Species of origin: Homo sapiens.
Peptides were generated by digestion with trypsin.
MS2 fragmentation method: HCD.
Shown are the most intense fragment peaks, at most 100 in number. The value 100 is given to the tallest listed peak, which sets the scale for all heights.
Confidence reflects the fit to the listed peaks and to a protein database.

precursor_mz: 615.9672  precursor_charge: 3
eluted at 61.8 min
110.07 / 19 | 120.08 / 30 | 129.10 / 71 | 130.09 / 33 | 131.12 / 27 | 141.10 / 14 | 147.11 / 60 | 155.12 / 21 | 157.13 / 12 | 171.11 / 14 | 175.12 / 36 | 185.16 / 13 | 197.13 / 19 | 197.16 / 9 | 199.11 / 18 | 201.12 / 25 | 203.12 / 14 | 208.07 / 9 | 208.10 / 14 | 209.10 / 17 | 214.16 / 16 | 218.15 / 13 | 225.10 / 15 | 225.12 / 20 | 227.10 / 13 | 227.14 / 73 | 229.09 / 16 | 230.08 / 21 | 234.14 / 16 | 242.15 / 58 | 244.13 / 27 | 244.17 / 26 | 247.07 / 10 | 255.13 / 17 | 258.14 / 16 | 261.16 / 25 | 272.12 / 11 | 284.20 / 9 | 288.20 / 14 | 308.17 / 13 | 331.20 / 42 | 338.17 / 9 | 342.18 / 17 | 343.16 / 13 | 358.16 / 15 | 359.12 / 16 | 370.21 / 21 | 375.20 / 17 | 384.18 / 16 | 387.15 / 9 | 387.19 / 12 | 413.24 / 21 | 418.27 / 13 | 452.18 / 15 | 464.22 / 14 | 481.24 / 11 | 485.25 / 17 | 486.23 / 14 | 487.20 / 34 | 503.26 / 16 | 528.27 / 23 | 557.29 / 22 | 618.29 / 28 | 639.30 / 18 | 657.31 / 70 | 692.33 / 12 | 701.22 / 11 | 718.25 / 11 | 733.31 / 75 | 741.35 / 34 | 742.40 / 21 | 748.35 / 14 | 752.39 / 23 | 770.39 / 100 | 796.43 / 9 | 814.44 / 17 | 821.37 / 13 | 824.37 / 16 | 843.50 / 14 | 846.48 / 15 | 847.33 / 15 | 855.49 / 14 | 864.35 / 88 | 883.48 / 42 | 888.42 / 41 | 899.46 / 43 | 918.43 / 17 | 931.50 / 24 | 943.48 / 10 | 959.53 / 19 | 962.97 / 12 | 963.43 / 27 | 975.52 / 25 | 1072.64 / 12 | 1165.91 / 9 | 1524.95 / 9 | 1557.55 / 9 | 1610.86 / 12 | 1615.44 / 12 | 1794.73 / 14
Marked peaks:
770.39	b6
864.35	y7
733.31	y6
129.10	y1-18
657.31	b5
147.11	y1
883.48	b7
487.20	int LEDE
130.09	y1-17
618.29	y5
244.13	y2-17
963.43	y8
261.16	y2
752.39	b6-18
528.27	b4
557.29	b9(2+)
413.24	b3
742.40	a6
639.30	b5-18
375.20	y3
485.25	y4-18
359.12	int DDQ
503.26	y4
847.33	y7-17
358.16	int LED
855.49	a7
486.23	y4-17
171.11	b1
284.20	b2
Best match: [+42.0106]-KLEDEILVMDDQNNK
Match confidence: almost certain
Modified residues: acetylation on the N-terminus
Calculated mass: 1844.8826 Da
Mass error: -1.5 ppm
Intensity explained: 43%
Bond coverage: 14 of 14
Protein: Myosin-11 (MYH11, P35749)
Residues: 982-996
Species: Homo sapiens
Precursor neutral mass: 1844.880 Da
Order not fixed by the main ion series: none